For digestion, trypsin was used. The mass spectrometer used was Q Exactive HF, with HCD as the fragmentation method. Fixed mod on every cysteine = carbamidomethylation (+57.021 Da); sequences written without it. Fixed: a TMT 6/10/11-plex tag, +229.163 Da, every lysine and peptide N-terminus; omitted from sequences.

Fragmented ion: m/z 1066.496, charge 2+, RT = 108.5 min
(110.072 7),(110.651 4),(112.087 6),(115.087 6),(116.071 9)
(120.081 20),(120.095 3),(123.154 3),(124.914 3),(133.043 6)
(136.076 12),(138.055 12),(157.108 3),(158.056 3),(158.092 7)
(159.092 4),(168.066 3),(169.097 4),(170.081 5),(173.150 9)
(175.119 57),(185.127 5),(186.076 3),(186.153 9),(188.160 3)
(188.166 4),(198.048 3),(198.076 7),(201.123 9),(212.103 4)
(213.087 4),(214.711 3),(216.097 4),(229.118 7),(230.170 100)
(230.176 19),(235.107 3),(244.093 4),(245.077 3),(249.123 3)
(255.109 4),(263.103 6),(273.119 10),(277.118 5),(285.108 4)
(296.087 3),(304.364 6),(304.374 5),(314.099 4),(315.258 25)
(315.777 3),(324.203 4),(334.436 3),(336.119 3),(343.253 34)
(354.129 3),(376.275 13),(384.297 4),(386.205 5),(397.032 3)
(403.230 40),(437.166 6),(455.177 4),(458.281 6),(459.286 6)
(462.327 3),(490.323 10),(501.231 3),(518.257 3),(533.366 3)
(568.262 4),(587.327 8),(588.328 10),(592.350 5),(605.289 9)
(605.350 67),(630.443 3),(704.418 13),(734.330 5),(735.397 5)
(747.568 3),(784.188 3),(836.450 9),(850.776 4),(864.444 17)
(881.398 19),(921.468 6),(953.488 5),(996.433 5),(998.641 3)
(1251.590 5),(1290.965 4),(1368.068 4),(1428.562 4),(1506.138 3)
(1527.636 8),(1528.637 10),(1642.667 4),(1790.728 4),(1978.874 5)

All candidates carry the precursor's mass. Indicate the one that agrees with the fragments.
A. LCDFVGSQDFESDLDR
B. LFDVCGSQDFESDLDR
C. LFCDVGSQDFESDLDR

LFDVCGSQDFESDLDR (B). How many b and y ions match? 11 for A, 17 for B and 13 for C.

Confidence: 0.99
Fragment annotation:
230.170  cleaved tag
605.350  b(3)
175.119  y(1)
403.230  y(3)
343.253  b(1)
315.258  a(1)
120.081  imm(F)
881.398  y(7)
864.444  b(5)
704.418  b(4)
273.119  y(2)-NH3
1528.637  y(13) iso1
490.323  b(2)
605.289  y(5)
836.450  a(5)
201.123  int(DL-CO)
1527.636  y(13)
158.092  y(1)-NH3
229.118  int(DL)
921.468  b(6)
263.103  int(FD)
112.087  imm(R-NH3)
133.043  imm(C(cam))
1251.590  b(9)
386.205  y(3)-NH3
277.118  int(FE)
996.433  y(8)
734.330  y(6)
1428.562  y(12)
244.093  int(QD)
1642.667  y(14)
216.097  int(SQ)
501.231  y(4)-NH3
235.107  int(FD-CO)
462.327  a(2)
518.257  y(4)
249.123  int(FE-CO)
157.108  y(1)-H2O